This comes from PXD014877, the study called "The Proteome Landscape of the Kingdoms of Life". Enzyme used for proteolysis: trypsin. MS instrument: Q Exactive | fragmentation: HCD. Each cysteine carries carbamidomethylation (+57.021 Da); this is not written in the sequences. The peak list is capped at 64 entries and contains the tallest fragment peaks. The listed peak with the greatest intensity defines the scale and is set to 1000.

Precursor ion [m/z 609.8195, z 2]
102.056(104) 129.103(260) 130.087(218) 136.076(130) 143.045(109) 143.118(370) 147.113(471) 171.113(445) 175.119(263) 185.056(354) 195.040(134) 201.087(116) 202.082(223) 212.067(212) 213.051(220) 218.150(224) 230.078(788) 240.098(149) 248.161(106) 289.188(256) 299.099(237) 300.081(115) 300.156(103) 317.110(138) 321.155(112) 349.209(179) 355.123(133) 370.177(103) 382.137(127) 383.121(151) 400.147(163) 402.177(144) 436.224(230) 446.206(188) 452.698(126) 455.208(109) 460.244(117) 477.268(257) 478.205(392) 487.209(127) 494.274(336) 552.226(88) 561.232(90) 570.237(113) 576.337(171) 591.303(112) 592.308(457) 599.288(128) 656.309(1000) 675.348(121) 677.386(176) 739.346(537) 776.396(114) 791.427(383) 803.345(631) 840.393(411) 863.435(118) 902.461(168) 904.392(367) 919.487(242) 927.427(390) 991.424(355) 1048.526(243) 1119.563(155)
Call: VAEQNTVQTTK (99%)
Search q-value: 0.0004; Protein match: PH-interacting protein (PHIP, F1NXP9); Position in protein: 1675-1685; Species: Gallus gallus; Precursor neutral mass: 1217.624 Da
Ion assignments: y1 at 147.113; b2 at 171.113; y7 at 791.427; a2 at 143.118; y1-H2O at 129.103; y4 at 477.268; y9 at 1048.526; y8 at 919.487; y1-NH3 at 130.087; y3 at 349.209; y6 at 677.386; y5 at 576.337; y8-NH3 at 902.461; y10 at 1119.563; y8^2 at 460.244; y2 at 248.161; imm. E at 102.056; b3 at 300.156